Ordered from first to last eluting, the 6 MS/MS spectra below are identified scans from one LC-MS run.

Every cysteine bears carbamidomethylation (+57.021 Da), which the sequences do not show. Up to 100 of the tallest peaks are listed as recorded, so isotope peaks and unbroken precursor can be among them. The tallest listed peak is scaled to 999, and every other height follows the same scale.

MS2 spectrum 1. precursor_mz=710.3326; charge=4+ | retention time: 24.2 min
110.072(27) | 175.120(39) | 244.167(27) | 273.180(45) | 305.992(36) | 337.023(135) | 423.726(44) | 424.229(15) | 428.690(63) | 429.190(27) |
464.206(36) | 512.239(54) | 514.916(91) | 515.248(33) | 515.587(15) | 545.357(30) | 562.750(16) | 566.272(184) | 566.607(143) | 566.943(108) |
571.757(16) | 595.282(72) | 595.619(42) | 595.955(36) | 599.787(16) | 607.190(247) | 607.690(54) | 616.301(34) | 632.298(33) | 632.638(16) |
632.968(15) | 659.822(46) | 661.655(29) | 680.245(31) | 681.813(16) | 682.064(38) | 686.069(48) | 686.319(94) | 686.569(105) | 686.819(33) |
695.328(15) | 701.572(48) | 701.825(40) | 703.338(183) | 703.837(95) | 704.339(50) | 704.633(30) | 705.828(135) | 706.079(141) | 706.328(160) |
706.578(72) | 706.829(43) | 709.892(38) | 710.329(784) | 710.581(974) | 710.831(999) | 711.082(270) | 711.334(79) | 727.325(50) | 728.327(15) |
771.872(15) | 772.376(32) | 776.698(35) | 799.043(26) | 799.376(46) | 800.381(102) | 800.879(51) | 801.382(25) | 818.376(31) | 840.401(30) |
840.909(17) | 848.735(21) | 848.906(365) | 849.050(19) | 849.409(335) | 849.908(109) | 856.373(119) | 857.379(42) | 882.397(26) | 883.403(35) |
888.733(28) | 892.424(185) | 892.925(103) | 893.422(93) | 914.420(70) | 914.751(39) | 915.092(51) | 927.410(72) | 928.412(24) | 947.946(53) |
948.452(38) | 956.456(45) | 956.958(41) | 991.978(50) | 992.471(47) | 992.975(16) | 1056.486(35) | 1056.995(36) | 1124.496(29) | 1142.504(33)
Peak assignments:
110.072  H immonium
175.120  y1
273.180  y4++
423.726  y7++
424.229  y7++ isotope
512.239  b5
514.916  y14+++
515.248  y14+++ isotope
515.587  y14+++ 2nd isotope
545.357  y4
566.272  y16+++
566.607  y16+++ isotope
566.943  y16+++ 2nd isotope
595.282  y17+++
595.619  y17+++ isotope
595.955  y17+++ 2nd isotope
616.301  y11++
659.822  y12++
661.655  y19+++
686.069  y26++++
686.319  y26++++ isotope
686.569  y26++++ 2nd isotope
686.819  y26++++ 3rd isotope
703.338  y13++
703.837  y13++ isotope
704.339  y13++ 2nd isotope
705.828  parent-H2O++++
706.079  parent-NH3++++
706.328  parent-NH3++++ isotope
706.578  parent-NH3++++ 2nd isotope
706.829  parent-NH3++++ 3rd isotope
710.329  parent++++
710.581  parent++++ isotope
710.831  parent++++ 2nd isotope
711.082  parent++++ 3rd isotope
727.325  b7
728.327  b7 isotope
771.872  y14++
800.381  y15++
800.879  y15++ isotope
801.382  y15++ 2nd isotope
840.401  y16-NH3++
840.909  y16-NH3++ isotope
848.906  y16++
849.409  y16++ isotope
849.908  y16++ 2nd isotope
856.373  b8
857.379  b8 isotope
883.403  y17-H2O++
888.733  b26+++
892.424  y17++
892.925  y17++ isotope
893.422  y17++ 2nd isotope
914.420  y26+++
914.751  y26+++ isotope
915.092  y26+++ 2nd isotope
927.410  b9
928.412  b9 isotope
947.946  y18-NH3++
948.452  y18-NH3++ isotope
956.456  y18++
956.958  y18++ isotope
991.978  y19++
992.471  y19++ isotope
992.975  y19++ 2nd isotope
1056.486  y20++
1056.995  y20++ isotope
1124.496  b11-H2O
1142.504  b11
Assignment: PPTTDSQEAQSPGHSSAGQEGEDTLRR (confidence 99%)

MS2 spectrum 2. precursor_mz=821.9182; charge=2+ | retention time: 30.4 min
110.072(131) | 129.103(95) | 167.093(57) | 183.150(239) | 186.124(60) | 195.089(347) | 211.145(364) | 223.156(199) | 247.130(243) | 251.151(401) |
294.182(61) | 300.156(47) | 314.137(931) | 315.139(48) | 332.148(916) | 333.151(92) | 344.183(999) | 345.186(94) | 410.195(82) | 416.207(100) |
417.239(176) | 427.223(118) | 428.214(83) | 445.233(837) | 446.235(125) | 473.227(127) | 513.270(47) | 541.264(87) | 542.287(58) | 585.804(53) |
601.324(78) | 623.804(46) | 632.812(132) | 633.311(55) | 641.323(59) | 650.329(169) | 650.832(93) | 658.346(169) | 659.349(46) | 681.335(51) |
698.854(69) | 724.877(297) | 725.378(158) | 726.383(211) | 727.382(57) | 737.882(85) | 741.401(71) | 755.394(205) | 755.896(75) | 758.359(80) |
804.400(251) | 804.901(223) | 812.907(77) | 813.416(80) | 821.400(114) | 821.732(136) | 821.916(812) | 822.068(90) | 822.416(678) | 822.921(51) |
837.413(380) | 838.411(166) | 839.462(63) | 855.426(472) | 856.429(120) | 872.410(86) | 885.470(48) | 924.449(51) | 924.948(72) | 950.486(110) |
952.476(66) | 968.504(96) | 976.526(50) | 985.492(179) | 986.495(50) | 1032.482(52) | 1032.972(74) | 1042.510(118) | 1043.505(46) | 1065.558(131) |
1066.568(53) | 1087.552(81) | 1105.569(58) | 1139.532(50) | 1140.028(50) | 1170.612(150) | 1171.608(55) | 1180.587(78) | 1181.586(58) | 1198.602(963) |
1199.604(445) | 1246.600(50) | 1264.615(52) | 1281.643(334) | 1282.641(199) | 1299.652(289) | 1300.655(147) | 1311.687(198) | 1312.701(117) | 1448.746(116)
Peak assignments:
110.072  H immonium
167.093  a2
183.150  internal-LP-CO
186.124  internal-GK
195.089  b2
211.145  internal-LP
223.156  internal-HL-CO
247.130  y2
251.151  internal-HL
314.137  b3-H2O
315.139  b3-H2O isotope
332.148  b3
333.151  b3 isotope
344.183  y3
345.186  y3 isotope
417.239  a4
427.223  b4-H2O
445.233  b4
446.235  b4 isotope
473.227  y4
541.264  internal-PSENL
542.287  b5
585.804  b11++
601.324  y5
641.323  y6-NH3
650.329  b12++
650.832  b12++ isotope
658.346  y6
659.349  y6 isotope
698.854  b13++
724.877  y13++
725.378  y13++ isotope
755.394  b14++
755.896  b14++ isotope
758.359  b7
812.907  parent-H2O++
821.916  parent++
822.416  parent++ isotope
822.921  parent++ 2nd isotope
872.410  b8
885.470  y8
985.492  b9
986.495  b9 isotope
1042.510  b10
1043.505  b10 isotope
1170.612  b11
1171.608  b11 isotope
1180.587  y11-H2O
1181.586  y11-H2O isotope
1198.602  y11
1199.604  y11 isotope
1281.643  b12-H2O
1282.641  b12-H2O isotope
1299.652  b12
1300.655  b12 isotope
1311.687  y12
1312.701  y12 isotope
1448.746  y13
Assignment: GHHLPSENLGKEPLD (confidence 99%)

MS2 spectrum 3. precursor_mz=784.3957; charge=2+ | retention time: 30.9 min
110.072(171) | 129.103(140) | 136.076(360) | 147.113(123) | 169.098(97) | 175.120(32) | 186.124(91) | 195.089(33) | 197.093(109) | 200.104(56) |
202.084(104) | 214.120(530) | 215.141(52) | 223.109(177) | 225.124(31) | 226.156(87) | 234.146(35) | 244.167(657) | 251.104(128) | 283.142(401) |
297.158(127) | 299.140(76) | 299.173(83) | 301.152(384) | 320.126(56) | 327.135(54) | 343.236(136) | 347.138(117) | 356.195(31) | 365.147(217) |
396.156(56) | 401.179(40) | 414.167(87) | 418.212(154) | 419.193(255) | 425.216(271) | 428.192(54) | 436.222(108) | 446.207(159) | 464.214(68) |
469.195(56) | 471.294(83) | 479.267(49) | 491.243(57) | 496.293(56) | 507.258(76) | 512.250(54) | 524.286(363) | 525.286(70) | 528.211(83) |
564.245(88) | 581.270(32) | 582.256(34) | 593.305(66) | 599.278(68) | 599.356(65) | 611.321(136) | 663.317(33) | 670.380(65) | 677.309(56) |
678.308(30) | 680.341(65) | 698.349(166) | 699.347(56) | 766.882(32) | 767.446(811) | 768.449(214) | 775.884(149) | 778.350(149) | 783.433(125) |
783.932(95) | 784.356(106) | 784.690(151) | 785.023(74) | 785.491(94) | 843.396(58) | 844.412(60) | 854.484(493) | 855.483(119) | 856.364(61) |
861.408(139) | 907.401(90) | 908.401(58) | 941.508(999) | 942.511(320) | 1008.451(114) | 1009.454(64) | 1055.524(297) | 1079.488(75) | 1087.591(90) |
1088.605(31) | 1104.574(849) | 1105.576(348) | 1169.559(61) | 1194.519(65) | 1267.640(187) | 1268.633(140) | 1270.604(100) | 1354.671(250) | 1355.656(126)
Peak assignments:
129.103  y1-H2O
136.076  Y immonium
147.113  y1
169.098  internal-PA
186.124  a2
197.093  b2-NH3
200.104  internal-AQ
202.084  internal-NS
214.120  b2
223.109  internal-SY-CO
226.156  y2-H2O
244.167  y2
251.104  internal-SY
283.142  b3-H2O
297.158  internal-PAQ
299.140  internal-YY-CO
301.152  b3
327.135  internal-YY
343.236  y3
347.138  internal-NSY-H2O
356.195  internal-QQV
365.147  internal-NSY
396.156  internal-SYY-H2O
414.167  internal-SYY
425.216  internal-PAQQ
436.222  a4
446.207  b4-H2O
464.214  b4
471.294  y4
524.286  internal-PAQQV
525.286  internal-PAQQV isotope
528.211  internal-NSYY
599.356  y5
767.446  y7
768.449  y7 isotope
775.884  parent-NH3++
854.484  y8
855.483  y8 isotope
941.508  y9
942.511  y9 isotope
1079.488  b10-H2O
1104.574  y10
1105.576  y10 isotope
1267.640  y11
1268.633  y11 isotope
1354.671  y12
Assignment: VNSYYSSPAQQVPK (confidence 99%)

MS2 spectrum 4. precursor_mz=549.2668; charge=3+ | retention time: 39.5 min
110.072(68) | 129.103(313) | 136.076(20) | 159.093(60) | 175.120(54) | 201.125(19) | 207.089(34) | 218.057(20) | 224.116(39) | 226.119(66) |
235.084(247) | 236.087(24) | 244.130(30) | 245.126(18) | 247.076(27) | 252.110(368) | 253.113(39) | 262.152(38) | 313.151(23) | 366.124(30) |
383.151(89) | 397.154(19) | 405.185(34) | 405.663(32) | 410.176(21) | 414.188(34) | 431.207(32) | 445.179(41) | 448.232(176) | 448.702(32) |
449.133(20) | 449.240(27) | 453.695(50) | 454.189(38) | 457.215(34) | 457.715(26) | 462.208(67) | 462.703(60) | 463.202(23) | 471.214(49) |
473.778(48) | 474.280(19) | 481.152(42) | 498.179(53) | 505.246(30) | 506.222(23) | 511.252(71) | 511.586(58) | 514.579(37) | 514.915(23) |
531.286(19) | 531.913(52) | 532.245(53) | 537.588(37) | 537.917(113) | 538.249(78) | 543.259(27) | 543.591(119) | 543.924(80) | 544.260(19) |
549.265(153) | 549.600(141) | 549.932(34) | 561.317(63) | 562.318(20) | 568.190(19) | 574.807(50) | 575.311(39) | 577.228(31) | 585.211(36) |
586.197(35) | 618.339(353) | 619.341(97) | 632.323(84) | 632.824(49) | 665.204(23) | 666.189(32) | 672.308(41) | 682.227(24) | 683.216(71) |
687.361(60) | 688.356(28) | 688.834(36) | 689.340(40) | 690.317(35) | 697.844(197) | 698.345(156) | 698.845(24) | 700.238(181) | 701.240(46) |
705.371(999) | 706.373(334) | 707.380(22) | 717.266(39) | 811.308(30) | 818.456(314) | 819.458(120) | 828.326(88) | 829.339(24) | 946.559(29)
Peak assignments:
110.072  H immonium
159.093  W immonium
175.120  y1
201.125  internal-LS
224.116  a2
235.084  b2-NH3
236.087  b2-NH3 isotope
244.130  internal-DK
245.126  y2-NH3
247.076  internal-MD
252.110  b2
253.113  b2 isotope
262.152  y2
366.124  b3-NH3
383.151  b3
405.663  b7-H2O++
431.207  y3-NH3
448.232  y3
449.133  internal-MDSD
449.240  y3 isotope
462.208  b8-H2O++
462.703  b8-NH3++
463.202  b8-NH3++ isotope
471.214  b8++
473.778  y8++
474.280  y8++ isotope
481.152  b4-NH3
498.179  b4
511.252  y13+++
511.586  y13+++ isotope
543.259  parent-H2O+++
543.591  parent-NH3+++
543.924  parent-NH3+++ isotope
544.260  parent-NH3+++ 2nd isotope
549.265  parent+++
549.600  parent+++ isotope
549.932  parent+++ 2nd isotope
561.317  y4
562.318  y4 isotope
568.190  b5-NH3
574.807  y10++
575.311  y10++ isotope
585.211  b5
618.339  y5
619.341  y5 isotope
632.323  y11++
632.824  y11++ isotope
682.227  b6-H2O
683.216  b6-NH3
687.361  y6-H2O
688.834  y12-H2O++
689.340  y12-H2O++ isotope
697.844  y12++
698.345  y12++ isotope
698.845  y12++ 2nd isotope
700.238  b6
701.240  b6 isotope
705.371  y6
706.373  y6 isotope
707.380  y6 2nd isotope
811.308  b7-NH3
818.456  y7
819.458  y7 isotope
946.559  y8
Assignment: NHMDSDKLSGLWSR (confidence 99%)

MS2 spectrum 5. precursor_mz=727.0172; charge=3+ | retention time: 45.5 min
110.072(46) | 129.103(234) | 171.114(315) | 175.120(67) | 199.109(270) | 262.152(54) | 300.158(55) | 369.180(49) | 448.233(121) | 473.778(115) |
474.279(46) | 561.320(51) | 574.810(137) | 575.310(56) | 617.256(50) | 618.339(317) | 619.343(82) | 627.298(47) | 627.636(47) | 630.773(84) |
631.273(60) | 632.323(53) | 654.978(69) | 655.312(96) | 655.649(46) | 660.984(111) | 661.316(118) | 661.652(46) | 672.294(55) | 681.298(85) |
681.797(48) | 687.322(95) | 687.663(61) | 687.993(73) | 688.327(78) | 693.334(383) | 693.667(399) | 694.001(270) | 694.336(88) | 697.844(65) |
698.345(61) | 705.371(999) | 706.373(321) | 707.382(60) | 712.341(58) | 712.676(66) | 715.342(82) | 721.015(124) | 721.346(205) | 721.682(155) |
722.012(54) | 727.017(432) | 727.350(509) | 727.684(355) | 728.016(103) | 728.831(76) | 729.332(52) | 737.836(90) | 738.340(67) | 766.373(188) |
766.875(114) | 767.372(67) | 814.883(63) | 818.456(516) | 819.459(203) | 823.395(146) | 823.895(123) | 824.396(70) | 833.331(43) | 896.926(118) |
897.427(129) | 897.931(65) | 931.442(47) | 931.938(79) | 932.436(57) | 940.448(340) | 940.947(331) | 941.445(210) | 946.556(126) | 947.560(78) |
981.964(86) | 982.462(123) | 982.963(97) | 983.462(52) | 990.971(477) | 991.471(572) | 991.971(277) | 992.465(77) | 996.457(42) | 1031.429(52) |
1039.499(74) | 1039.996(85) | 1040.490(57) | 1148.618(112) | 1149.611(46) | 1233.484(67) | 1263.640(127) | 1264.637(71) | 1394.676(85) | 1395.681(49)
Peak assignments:
110.072  H immonium
171.114  a2
175.120  y1
199.109  b2
262.152  y2
300.158  b3
369.180  b4-H2O
448.233  y3
473.778  y8++
474.279  y8++ isotope
561.320  y4
574.810  y10++
575.310  y10++ isotope
618.339  y5
619.343  y5 isotope
627.298  y16+++
627.636  y16+++ isotope
632.323  y11++
660.984  y17+++
661.316  y17+++ isotope
661.652  y17+++ 2nd isotope
672.294  b12-H2O++
681.298  b12++
681.797  b12++ isotope
693.334  y18+++
693.667  y18+++ isotope
694.001  y18+++ 2nd isotope
694.336  y18+++ 3rd isotope
697.844  y12++
698.345  y12++ isotope
705.371  y6
706.373  y6 isotope
707.382  y6 2nd isotope
721.015  parent-H2O+++
721.346  parent-NH3+++
721.682  parent-NH3+++ isotope
722.012  parent-NH3+++ 2nd isotope
727.017  parent+++
727.350  parent+++ isotope
727.684  parent+++ 2nd isotope
728.016  parent+++ 3rd isotope
728.831  b13-H2O++
729.332  b13-H2O++ isotope
737.836  b13++
738.340  b13++ isotope
766.373  y13++
766.875  y13++ isotope
767.372  y13++ 2nd isotope
814.883  y14-NH3++
818.456  y7
819.459  y7 isotope
823.395  y14++
823.895  y14++ isotope
824.396  y14++ 2nd isotope
896.926  y15++
897.427  y15++ isotope
897.931  y15++ 2nd isotope
931.442  y16-H2O++
931.938  y16-NH3++
932.436  y16-NH3++ isotope
940.448  y16++
940.947  y16++ isotope
941.445  y16++ 2nd isotope
946.556  y8
947.560  y8 isotope
981.964  y17-H2O++
982.462  y17-NH3++
982.963  y17-NH3++ isotope
983.462  y17-NH3++ 2nd isotope
990.971  y17++
991.471  y17++ isotope
991.971  y17++ 2nd isotope
992.465  y17++ 3rd isotope
1031.429  b9
1039.499  y18++
1039.996  y18++ isotope
1040.490  y18++ 2nd isotope
1148.618  y10
1233.484  b11
1263.640  y11
1264.637  y11 isotope
1394.676  y12
1395.681  y12 isotope
Assignment: TPTSFNHMDSDKLSGLWSR (confidence 99%)

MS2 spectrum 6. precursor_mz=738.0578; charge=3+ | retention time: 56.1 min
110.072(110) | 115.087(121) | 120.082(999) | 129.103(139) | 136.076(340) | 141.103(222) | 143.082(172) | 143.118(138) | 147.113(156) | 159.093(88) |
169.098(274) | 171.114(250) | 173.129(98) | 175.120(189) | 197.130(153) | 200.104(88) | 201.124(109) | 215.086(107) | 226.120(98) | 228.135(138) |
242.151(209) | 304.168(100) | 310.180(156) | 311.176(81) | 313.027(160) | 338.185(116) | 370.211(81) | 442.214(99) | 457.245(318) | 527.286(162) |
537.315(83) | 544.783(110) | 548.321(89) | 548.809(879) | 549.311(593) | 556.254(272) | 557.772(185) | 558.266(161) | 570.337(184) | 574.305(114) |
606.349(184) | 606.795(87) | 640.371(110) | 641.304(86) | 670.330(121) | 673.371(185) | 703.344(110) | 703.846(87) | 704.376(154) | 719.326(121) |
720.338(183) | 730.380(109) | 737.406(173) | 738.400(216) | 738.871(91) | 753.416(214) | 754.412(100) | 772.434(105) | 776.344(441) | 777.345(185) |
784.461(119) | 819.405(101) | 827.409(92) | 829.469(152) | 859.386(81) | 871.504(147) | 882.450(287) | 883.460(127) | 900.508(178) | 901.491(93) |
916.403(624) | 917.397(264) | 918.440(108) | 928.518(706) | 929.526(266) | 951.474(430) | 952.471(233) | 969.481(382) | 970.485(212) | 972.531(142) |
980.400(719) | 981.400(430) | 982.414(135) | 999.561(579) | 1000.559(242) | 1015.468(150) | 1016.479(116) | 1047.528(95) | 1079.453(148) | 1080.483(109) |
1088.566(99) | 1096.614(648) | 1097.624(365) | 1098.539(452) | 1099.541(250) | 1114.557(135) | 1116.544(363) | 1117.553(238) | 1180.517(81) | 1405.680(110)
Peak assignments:
110.072  H immonium
120.082  F immonium
129.103  y1-H2O
136.076  Y immonium
141.103  internal-PA-CO
147.113  y1
169.098  internal-PA
226.120  internal-PAG
310.180  y2
457.245  y3
527.286  internal-PAGSTL
548.809  y10++
549.311  y10++ isotope
570.337  y4
606.349  b5
730.380  y13++
753.416  b6
784.461  y6
871.504  y7
882.450  b7
883.460  b7 isotope
928.518  y8
929.526  y8 isotope
951.474  b8-H2O
952.471  b8-H2O isotope
969.481  b8
970.485  b8 isotope
999.561  y9
1000.559  y9 isotope
1088.566  a9
1096.614  y10
1097.624  y10 isotope
1098.539  b9-H2O
1099.541  b9-H2O isotope
1116.544  b9
1117.553  b9 isotope
Assignment: (+43.01)-AVVHRFESFPAGSTLIFYK (confidence 99%)

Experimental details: Sample from Homo sapiens. Note that fragmentation was by HCD.